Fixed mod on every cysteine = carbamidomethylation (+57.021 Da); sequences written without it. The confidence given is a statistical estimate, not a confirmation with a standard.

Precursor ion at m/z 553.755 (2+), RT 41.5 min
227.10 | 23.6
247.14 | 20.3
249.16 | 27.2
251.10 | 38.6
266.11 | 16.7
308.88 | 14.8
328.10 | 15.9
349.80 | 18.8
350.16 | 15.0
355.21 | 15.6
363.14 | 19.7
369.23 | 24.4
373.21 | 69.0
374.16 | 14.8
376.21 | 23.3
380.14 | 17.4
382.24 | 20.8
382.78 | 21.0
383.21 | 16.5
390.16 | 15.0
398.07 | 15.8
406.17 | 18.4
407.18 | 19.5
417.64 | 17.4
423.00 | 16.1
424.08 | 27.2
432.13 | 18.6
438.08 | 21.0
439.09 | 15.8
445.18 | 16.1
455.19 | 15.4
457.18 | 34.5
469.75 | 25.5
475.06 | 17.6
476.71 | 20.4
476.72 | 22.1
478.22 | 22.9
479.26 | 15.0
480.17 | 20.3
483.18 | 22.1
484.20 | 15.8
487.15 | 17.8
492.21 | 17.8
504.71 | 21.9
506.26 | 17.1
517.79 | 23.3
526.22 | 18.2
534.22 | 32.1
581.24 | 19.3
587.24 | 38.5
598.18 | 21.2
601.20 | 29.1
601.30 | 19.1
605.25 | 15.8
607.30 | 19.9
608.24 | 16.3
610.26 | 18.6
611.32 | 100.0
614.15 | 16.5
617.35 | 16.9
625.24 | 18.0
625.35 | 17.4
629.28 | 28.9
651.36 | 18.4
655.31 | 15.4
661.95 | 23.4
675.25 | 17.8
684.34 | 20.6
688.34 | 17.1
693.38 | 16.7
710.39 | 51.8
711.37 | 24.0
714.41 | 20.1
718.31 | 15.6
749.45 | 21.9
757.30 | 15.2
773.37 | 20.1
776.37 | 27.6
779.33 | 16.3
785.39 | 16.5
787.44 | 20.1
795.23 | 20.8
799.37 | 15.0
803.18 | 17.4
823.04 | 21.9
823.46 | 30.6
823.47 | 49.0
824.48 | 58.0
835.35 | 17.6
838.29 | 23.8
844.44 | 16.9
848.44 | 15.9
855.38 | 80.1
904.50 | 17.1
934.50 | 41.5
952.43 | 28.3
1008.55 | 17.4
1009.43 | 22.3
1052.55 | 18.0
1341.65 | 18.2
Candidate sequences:
* PGPGDYFPEK	55%
* something else	45%
Peaks accounted for: 373.21 -> y(3); 406.17 -> b(5)-H2O; 476.72 -> y(8)++; 587.24 -> b(6); 855.38 -> y(7); 952.43 -> y(8)

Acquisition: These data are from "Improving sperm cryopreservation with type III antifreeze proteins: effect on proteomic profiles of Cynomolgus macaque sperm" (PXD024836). Peptides were produced with trypsin as the protease. Instrument = timsTOF Pro.